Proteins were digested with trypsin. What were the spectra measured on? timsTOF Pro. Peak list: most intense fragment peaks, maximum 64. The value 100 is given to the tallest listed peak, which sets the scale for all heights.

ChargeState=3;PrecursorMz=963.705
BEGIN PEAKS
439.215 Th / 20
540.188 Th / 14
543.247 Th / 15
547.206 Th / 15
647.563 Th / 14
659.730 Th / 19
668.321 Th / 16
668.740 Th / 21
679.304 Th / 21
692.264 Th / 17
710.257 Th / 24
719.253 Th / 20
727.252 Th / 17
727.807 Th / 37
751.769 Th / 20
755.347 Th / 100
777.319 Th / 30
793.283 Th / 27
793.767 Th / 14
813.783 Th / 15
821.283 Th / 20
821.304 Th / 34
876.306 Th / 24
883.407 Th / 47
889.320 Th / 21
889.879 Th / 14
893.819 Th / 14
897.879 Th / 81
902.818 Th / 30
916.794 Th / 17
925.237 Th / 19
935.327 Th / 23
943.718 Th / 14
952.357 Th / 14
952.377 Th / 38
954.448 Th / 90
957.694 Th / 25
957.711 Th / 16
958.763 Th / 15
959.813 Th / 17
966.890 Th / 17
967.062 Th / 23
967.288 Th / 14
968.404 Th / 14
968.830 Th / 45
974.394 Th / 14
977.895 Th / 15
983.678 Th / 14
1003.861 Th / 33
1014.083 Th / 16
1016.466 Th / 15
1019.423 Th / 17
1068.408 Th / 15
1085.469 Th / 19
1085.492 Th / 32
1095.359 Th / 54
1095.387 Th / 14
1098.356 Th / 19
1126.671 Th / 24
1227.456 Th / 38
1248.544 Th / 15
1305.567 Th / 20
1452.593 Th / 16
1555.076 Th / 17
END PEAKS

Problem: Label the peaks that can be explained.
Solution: {"y3 +YEK": 439.215, "y5 +TQ": 668.321, "y6 +S": 755.347, "y7 +Q": 883.407, "y8 +A": 954.448, "y9 +M": 1085.492, "y9^2+": 543.247, "y10 +Y": 1248.544, "y11 +G": 1305.567, "y12 +M(ox)": 1452.593, "y13^2+ +T": 777.319, "y16^2+ +PGS": 897.879, "y17^2+ +C(cam)": 977.895, "b8": 935.327, "b9 +C(cam)": 1095.359, "b12^2+ +PGS": 668.740, "b13^2+ +T": 719.253, "b15^2+ +M(ox)G": 821.304, "b16^2+ +Y": 902.818, "b18^2+ +MA": 1003.861, "b12-H2O^2+": 659.730, "b13-H2O^2+": 710.257, "b16-H2O^2+": 893.819, "b17-NH3^2+": 959.813, "precursor-H2O^3+": 957.711}

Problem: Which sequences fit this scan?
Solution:
- GKDTC(cam)EEDC(cam)PGSTM(ox)GYMAQSTQYEK 0.99

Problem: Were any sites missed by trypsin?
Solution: n = 1; after K2.

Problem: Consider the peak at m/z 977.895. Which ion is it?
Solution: The ion observed at m/z 977.895 is y17^2+. It represents the last 17 residues (CPGSTMGYMAQSTQYEK), charge 2+.

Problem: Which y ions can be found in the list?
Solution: y3, y5, y6, y7, y8, y9, y10, y11, y12, y13, y16 and y17.